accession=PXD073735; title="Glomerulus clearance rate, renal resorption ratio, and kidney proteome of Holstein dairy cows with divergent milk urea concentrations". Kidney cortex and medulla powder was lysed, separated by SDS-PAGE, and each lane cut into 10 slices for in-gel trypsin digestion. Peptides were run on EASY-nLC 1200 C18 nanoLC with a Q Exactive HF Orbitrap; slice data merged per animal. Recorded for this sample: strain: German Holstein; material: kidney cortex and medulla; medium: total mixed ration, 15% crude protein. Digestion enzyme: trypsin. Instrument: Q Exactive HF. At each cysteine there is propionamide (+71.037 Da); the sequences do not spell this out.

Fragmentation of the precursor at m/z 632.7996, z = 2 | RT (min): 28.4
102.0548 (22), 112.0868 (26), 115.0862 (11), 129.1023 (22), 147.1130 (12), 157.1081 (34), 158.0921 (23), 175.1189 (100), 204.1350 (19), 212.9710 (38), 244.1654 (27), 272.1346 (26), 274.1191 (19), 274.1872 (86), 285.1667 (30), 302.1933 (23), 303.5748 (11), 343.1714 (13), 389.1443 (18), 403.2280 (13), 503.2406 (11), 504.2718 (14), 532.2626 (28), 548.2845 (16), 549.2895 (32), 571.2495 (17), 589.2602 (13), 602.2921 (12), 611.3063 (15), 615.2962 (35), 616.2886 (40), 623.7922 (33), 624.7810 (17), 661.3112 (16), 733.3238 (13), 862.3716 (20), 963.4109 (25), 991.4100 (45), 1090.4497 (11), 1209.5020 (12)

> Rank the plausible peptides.
RQW[+31.9898]TEEEVR (90%)

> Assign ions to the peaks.
175.1189 → y1+
274.1872 → y2+
991.4100 → b7+
157.1081 → y1-H2O+
623.7922 → precursor-H2O++
285.1667 → b2+
532.2626 → y4+
112.0868 → imm R-NH3
963.4109 → y7-NH3+
158.0921 → y1-NH3+
102.0548 → imm E
862.3716 → b6+
661.3112 → y5+
403.2280 → y3+
733.3238 → b5+
503.2406 → b3+